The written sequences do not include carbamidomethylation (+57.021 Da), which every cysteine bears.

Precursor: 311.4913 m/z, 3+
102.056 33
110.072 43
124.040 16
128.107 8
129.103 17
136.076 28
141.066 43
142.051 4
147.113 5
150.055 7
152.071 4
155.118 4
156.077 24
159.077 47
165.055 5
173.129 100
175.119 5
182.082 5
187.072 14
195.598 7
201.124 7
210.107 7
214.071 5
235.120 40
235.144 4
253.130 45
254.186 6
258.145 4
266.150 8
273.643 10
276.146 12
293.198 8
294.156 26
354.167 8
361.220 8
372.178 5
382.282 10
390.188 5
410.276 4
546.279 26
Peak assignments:
y_1 +H: 156.077
y_2 +P: 253.130
y_3 +H: 390.188
y_3^2: 195.598
y_5 +GV: 546.279
y_5^2: 273.643
b_2 +GE: 187.072
y_2-H2O: 235.120
y_3-H2O: 372.178
a_2: 159.077
internal-SIG: 258.145
internal-GVH: 294.156
Imm-E: 102.056
Imm-H: 110.072
Suggested sequence: GESIGVHPH (0.99)
Mods: none | Formula: C40H61N13O13 | Calculated mass: 931.4512 Da | Precursor error: +1.0 ppm | Explained intensity: 49% | Observed mass: 931.452 Da | Stretches of unproven order: G1-E2, S3-I4, G5-V6

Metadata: Peptides were produced with trypsin as the protease. Instrument used: Q Exactive HF. Fragmentation used: HCD.